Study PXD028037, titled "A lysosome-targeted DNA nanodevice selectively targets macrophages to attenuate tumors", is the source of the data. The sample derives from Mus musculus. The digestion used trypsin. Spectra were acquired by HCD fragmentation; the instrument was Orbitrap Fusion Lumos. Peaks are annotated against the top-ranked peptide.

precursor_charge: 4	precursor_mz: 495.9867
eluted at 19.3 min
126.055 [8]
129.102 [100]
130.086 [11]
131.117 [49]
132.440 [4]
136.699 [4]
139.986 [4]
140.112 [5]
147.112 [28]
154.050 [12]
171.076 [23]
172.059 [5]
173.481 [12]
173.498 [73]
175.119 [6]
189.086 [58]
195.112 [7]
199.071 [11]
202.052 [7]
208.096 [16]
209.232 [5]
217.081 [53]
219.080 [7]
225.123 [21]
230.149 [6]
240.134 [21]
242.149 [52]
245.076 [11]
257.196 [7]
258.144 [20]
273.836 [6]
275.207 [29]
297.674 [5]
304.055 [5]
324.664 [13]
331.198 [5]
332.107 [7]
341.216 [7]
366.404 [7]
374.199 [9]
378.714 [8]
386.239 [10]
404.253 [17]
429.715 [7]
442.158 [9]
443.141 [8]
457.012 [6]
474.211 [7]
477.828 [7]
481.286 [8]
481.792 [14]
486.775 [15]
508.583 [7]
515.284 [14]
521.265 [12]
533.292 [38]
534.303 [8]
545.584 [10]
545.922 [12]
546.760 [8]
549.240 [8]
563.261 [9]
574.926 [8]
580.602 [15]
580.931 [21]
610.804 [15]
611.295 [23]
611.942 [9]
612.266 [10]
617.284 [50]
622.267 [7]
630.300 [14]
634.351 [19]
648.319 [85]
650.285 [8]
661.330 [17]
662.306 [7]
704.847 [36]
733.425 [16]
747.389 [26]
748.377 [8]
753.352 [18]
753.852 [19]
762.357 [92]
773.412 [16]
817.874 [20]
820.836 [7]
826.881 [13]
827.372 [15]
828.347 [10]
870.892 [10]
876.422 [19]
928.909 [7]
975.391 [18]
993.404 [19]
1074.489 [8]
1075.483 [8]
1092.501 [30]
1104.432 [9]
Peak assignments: 147.112 [y1] | 275.207 [y2] | 404.253 [y3] | 533.292 [y4] | 648.319 [y5] | 324.664 [y5^2] | 747.389 [y6] | 374.199 [y6^2] | 876.422 [y7] | 1092.501 [y9] | 546.760 [y9^2] | 610.804 [y10^2] | 661.330 [y11^2] | 704.847 [y12^2] | 762.357 [y13^2] | 508.583 [y13^3] | 826.881 [y14^2] | 580.602 [y15^3] | 242.149 [b2] | 612.266 [b16^3] | 129.102 [y1-H2O] | 130.086 [y1-NH3] | 257.196 [y2-H2O] | 386.239 [y3-H2O] | 515.284 [y4-H2O] | 258.144 [y4-H2O^2] | 630.300 [y5-H2O] | 429.715 [y7-H2O^2] | 1074.489 [y9-H2O] | 1075.483 [y9-NH3] | 753.352 [y13-H2O^2] | 753.852 [y13-NH3^2] | 817.874 [y14-H2O^2] | 225.123 [b2-NH3] | 171.076 [int. ST-H2O] | 189.086 [int. ST] | 199.071 [int. SE-H2O] | 217.081 [int. SE] | 230.149 [int. TK] | 245.076 [int. ED] | 332.107 [int. SED] | 580.931 [y15^3+i]
Best hit: LQSEDSTKSEEVDEEKK 99%
Calculated monoisotopic mass: 1979.9171 Da | Precursor mass error: +0.3 ppm | Backbone bonds with an ion: 14 of 16 | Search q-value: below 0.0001 | Source protein: Tyrosine-protein kinase BAZ1B (Baz1b, Q9Z277) | Position in protein: 1122-1138 | Residues the ladder does not order: L1-Q2, S9-E10